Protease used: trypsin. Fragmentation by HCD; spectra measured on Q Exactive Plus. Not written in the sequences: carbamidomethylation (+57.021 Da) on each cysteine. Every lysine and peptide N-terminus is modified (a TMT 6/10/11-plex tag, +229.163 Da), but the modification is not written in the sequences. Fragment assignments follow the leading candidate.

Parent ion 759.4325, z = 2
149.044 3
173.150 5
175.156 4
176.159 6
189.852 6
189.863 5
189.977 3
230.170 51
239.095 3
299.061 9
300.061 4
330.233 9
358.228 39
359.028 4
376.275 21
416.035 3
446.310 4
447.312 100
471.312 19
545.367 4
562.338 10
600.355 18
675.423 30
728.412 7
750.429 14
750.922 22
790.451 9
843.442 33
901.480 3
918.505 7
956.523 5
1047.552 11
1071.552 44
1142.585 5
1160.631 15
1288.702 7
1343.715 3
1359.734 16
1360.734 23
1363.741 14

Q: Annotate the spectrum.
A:
intact tag	230.170
a1+	330.233
b1+	358.228
y1+	376.275
y2+	447.312
b2+	471.312
y3+	562.338
b3+	600.355
y4+	675.423
b4+	728.412
prec-H2O++	750.429
prec-NH3++	750.922
y5+	790.451
b5+	843.442
y6-NH3+	901.480
y6+	918.505
b6+	956.523
y7+	1047.552
b7+	1071.552
b8+	1142.585
y8+	1160.631

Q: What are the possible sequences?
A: QLEQDLDAK (99%)

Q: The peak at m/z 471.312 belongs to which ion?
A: You are looking at b2+ at m/z 471.312, which corresponds to the first 2 residues (QL), charge 1+.